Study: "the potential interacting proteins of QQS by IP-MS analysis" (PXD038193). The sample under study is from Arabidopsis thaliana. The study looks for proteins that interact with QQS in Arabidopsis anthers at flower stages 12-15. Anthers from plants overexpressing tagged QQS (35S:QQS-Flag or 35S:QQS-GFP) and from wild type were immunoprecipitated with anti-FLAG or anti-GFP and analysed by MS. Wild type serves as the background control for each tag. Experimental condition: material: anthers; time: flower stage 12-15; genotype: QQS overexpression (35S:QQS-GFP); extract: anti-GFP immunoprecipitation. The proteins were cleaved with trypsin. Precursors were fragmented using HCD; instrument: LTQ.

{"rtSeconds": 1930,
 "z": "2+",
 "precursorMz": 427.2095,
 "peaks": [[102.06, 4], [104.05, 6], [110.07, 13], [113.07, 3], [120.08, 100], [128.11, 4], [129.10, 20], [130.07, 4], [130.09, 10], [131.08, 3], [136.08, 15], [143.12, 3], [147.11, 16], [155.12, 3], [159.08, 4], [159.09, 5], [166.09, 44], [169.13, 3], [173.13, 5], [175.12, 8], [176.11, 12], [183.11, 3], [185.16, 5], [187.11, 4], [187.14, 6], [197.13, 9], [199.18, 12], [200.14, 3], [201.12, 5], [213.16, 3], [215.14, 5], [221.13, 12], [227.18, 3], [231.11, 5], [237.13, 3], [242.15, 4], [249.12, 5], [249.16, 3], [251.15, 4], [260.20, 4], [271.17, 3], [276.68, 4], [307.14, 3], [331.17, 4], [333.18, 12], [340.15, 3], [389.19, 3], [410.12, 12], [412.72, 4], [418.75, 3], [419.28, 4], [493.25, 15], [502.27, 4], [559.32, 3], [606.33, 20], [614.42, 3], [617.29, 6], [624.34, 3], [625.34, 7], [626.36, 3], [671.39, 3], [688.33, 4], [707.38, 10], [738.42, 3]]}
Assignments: y1 +F at 166.09 | y2 +A at 237.13 | b3 +KME at 389.19 | b4 +L at 502.27 | b5 +D at 617.29 | b6 +A at 688.33 | immonium E at 102.06 | immonium M at 104.05 | immonium F at 120.08
What it could be:
* KMELDAF, probability 0.85
* other, probability 0.15
PTMs: none | Calculated monoisotopic mass: 852.4051 Da | Mass error: -0.8 ppm | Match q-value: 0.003